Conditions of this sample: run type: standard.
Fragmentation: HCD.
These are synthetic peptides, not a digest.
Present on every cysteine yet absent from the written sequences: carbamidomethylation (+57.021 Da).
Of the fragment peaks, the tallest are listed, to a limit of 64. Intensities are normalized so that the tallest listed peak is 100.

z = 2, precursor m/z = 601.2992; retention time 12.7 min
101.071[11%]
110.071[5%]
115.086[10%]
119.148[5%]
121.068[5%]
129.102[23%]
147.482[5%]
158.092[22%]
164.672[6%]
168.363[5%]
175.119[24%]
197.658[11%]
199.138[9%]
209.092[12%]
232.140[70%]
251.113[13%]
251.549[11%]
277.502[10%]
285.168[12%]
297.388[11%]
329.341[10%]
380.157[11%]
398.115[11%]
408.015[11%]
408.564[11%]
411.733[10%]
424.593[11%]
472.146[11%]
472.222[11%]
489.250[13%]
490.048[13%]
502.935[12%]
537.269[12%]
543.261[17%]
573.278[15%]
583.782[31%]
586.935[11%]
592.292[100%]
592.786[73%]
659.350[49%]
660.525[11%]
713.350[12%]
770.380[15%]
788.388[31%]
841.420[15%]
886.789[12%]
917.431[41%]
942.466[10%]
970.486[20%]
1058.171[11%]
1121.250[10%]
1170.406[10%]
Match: QREEGLQEGR 99%
Chemical formula: C47H80N18O19; Theoretical neutral mass: 1200.5847 Da; Backbone bonds with an ion: 8 of 9; Neutral mass: 1200.584 Da
Peak identities:
101.071[11%] a1
110.071[5%] none
115.086[10%] none
119.148[5%] none
121.068[5%] none
129.102[23%] none
147.482[5%] none
158.092[22%] y1-NH3
164.672[6%] none
168.363[5%] none
175.119[24%] y1
197.658[11%] none
199.138[9%] none
209.092[12%] none
232.140[70%] y2
251.113[13%] none
251.549[11%] none
277.502[10%] none
285.168[12%] b2
297.388[11%] none
329.341[10%] none
380.157[11%] none
398.115[11%] none
408.015[11%] none
408.564[11%] none
411.733[10%] none
424.593[11%] none
472.146[11%] none
472.222[11%] y4-NH3
489.250[13%] y4
490.048[13%] none
502.935[12%] none
537.269[12%] y9++
543.261[17%] b4
573.278[15%] none
583.782[31%] none
586.935[11%] none
592.292[100%] parent-H2O++
592.786[73%] parent-NH3++
659.350[49%] y6
660.525[11%] none
713.350[12%] b6
770.380[15%] y7-H2O
788.388[31%] y7
841.420[15%] b7
886.789[12%] none
917.431[41%] y8
942.466[10%] none
970.486[20%] none
1058.171[11%] none
1121.250[10%] none
1170.406[10%] none